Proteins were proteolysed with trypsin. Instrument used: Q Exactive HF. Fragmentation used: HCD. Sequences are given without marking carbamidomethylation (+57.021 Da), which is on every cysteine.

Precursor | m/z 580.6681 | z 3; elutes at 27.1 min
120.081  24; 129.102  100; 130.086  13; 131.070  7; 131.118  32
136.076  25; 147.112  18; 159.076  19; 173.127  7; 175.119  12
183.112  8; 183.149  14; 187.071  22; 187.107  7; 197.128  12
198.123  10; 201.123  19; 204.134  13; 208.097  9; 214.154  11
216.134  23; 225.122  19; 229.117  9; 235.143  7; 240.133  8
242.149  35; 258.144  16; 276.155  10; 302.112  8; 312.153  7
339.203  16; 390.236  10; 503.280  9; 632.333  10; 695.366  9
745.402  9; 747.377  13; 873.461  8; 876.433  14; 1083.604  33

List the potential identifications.
- IQLSSKPIQLENIEK (confident)

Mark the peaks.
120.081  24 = ?; 129.102  100 = y1-H2O; 130.086  13 = y1-NH3; 131.070  7 = ?; 131.118  32 = ?
136.076  25 = ?; 147.112  18 = y1; 159.076  19 = ?; 173.127  7 = ?; 175.119  12 = ?
183.112  8 = ?; 183.149  14 = ?; 187.071  22 = ?; 187.107  7 = ?; 197.128  12 = ?
198.123  10 = ?; 201.123  19 = ?; 204.134  13 = ?; 208.097  9 = ?; 214.154  11 = a2
216.134  23 = ?; 225.122  19 = b2-NH3; 229.117  9 = ?; 235.143  7 = ?; 240.133  8 = ?
242.149  35 = b2; 258.144  16 = y2-H2O; 276.155  10 = y2; 302.112  8 = ?; 312.153  7 = ?
339.203  16 = internal PIQ; 390.236  10 = ?; 503.280  9 = y4; 632.333  10 = y5; 695.366  9 = internal PIQLEN
745.402  9 = y6; 747.377  13 = ?; 873.461  8 = y7; 876.433  14 = ?; 1083.604  33 = y9

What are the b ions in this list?
b2.

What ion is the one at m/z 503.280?
The ion y4 accounts for m/z 503.280: the last 4 residues (NIEK), charge 1+.

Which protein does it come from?
Chaperone protein ClpB1 (PF3D7_0816600, Q8IB03), residues 557 to 571.